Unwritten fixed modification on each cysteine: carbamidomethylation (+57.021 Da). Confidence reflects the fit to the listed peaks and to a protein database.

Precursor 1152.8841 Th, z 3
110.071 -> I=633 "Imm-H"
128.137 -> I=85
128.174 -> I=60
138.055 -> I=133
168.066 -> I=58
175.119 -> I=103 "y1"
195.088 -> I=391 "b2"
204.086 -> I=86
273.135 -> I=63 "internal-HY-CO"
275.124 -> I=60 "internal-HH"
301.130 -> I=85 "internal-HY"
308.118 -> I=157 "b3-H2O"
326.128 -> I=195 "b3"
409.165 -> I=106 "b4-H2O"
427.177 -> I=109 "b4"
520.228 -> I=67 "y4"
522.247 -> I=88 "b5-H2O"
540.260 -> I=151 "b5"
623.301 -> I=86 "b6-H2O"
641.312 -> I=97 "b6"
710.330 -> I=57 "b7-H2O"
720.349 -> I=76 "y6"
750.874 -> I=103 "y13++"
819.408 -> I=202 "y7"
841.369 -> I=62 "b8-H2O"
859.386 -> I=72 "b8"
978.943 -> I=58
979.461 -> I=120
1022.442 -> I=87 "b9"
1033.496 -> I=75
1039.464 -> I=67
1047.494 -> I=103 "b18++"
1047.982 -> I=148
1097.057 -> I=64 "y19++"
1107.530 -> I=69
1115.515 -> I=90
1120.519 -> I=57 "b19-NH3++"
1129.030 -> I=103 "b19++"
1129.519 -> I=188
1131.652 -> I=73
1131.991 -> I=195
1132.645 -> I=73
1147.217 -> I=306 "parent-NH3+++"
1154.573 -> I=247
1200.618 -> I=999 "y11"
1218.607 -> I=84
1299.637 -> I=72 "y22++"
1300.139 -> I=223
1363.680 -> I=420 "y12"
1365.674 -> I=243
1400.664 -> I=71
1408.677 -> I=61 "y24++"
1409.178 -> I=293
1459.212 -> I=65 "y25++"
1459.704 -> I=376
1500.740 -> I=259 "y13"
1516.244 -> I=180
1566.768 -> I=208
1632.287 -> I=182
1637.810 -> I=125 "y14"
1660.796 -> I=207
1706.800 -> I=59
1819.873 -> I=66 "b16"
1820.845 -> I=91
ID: HGMTLTSMYQNSNIQIHHYPNGIVTVNCAR
Posterior probability: 99%
Modified residues: only the fixed ones
Molecular formula: C147H230N46O45S3
Precursor error: +0.6 ppm
Share of listed intensity explained: 59%
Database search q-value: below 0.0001
Protein's organism: Homo sapiens
Neutral mass: 3455.630 Da
Residues the ladder does not order: H1-G2, S7-M8, Q10-N11, S12-I16, P20-I23, T25-V26, N27-A29

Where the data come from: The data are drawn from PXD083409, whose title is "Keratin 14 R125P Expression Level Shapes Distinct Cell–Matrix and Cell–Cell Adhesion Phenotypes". Material from Homo sapiens was analysed. Sample details: material: integrin adhesion complexes from keratinocytes; time: 72 h culture; extract: DTBP-crosslinked integrin adhesion complex isolation, in-gel trypsin digestion. The digesting enzyme was trypsin. The spectra were recorded on Q Exactive HF.